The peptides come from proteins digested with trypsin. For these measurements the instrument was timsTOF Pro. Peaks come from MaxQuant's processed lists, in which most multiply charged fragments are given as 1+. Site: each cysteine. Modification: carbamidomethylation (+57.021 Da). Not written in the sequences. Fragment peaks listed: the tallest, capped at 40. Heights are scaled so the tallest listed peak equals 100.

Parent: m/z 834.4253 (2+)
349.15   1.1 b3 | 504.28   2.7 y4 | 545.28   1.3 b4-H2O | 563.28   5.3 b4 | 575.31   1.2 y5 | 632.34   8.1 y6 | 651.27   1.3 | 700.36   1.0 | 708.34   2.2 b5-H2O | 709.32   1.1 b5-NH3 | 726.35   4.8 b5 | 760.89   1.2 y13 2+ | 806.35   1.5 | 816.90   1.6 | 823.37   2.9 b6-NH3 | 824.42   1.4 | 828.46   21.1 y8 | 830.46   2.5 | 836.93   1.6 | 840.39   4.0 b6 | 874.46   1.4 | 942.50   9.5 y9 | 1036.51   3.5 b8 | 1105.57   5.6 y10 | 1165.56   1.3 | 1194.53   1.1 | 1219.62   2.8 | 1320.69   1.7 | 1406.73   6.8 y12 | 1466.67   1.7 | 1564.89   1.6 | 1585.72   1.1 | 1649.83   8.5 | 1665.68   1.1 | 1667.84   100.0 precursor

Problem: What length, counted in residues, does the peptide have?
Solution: It has 14 residues.

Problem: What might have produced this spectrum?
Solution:
* FNSK[hydroxyisobutyryl]YNPVGASELR: 0.90

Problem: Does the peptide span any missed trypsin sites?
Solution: There are none.

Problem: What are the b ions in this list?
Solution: b3, b4, b5, b6 and b8.